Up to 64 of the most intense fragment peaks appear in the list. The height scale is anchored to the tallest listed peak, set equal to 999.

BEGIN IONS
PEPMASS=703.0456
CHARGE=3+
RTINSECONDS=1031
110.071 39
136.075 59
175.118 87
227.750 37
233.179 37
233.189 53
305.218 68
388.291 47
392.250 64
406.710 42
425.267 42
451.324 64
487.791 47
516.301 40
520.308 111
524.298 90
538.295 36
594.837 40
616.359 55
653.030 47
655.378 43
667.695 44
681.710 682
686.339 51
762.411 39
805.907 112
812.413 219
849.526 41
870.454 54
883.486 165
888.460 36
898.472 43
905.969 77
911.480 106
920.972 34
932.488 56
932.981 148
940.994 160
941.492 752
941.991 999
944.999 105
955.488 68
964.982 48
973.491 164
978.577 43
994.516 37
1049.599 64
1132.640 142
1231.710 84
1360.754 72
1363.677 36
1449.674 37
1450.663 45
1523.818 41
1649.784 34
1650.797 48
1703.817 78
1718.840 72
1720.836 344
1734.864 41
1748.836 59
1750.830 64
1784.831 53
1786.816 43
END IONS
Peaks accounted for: 451.324 -> y1 +K(tmtpro), 849.526 -> y4 +QNR, 425.267 -> y4 2+, 978.577 -> y5 +E, 1049.599 -> y6 +A, 392.250 -> b1 +(tmtpro)-S, 520.308 -> b2 +Q, 812.413 -> b4 +YE, 911.480 -> b5 +V, 516.301 -> y6-H2O 2+, 1132.640 -> y7-CH4SO, 1231.710 -> y8-CH4SO, 1360.754 -> y9-CH4SO, 1523.818 -> y10-CH4SO, 994.516 -> b6-CH4SO, 655.378 -> a3, 883.486 -> a5, 681.710 -> precursor-CH4SO 3+, 136.075 -> imm(Y), 305.218 -> intact tag
Interpretation: (tmtpro)-SQYEVM(ox)AEQNRK(tmtpro) (prob. 90%)
Calculated mass: 2106.1025 Da
Precursor mass error: +5.9 ppm
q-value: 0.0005
Source protein: Keratin, type I cytoskeletal 19 (KRT19, P08727)
Neutral mass: 2106.115 Da
Order taken from the database: Y3-E4, Q9-R11

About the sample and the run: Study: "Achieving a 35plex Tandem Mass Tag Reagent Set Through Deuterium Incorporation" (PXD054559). The sample material stems from Homo sapiens. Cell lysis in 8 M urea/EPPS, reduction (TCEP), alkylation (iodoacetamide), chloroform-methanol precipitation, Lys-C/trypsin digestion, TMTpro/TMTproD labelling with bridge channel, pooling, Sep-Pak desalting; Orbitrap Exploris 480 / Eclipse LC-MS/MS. Conditions of this sample: material: cells. Proteolysis was carried out with trypsin. Fragment ions were generated by HCD.